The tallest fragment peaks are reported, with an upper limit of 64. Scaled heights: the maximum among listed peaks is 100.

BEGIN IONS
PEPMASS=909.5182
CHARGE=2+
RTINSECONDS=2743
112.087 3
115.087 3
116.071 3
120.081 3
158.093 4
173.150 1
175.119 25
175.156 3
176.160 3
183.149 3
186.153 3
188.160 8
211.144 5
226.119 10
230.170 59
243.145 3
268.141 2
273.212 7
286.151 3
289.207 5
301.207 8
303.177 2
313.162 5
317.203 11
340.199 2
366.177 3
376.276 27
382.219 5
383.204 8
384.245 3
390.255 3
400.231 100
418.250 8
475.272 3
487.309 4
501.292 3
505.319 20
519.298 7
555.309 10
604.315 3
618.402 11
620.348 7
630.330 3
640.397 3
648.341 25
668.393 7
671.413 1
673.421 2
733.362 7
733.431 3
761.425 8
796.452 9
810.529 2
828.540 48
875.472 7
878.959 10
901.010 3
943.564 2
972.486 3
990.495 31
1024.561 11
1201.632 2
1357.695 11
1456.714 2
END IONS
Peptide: [+229.1629]-STTELNDPLIEK[+229.1629]
Certainty: 99%
Modified residues: a TMT 6/10/11-plex tag on the N-terminus and a TMT 6/10/11-plex tag on K12
Molecular formula: C74[13C]8H138N16[15N]2O27
Mass error: +1.7 ppm
Species: Mus musculus
Precursor neutral mass: 1817.022 Da
Fragment annotation: [(376.276, "y1"), (505.319, "y2"), (618.402, "y3"), (828.540, "y5"), (943.564, "y6"), (317.203, "b1"), (418.250, "b2"), (519.298, "b3"), (648.341, "b4"), (761.425, "b5"), (875.472, "b6"), (990.495, "b7"), (487.309, "y2-H2O"), (810.529, "y5-H2O"), (501.292, "b3-H2O"), (630.330, "b4-H2O"), (972.486, "b7-H2O"), (289.207, "a1"), (390.255, "a2"), (620.348, "a4"), (733.431, "a5"), (901.010, "precursor-NH3^2"), (230.170, "intact tag")]

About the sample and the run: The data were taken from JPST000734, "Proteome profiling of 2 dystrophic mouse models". The biological material was derived from Mus musculus. Sample details: strain: C57BL/6 background; material: tibialis anterior muscle; health: mixed: healthy and Duchenne muscular dystrophy models; multiplexed genotypes: wild type, mdx, mdx52 (3 mice each); fraction: IEF fraction 28. The protein sample was treated with trypsin for digestion. Data were collected with HCD fragmentation on Q Exactive.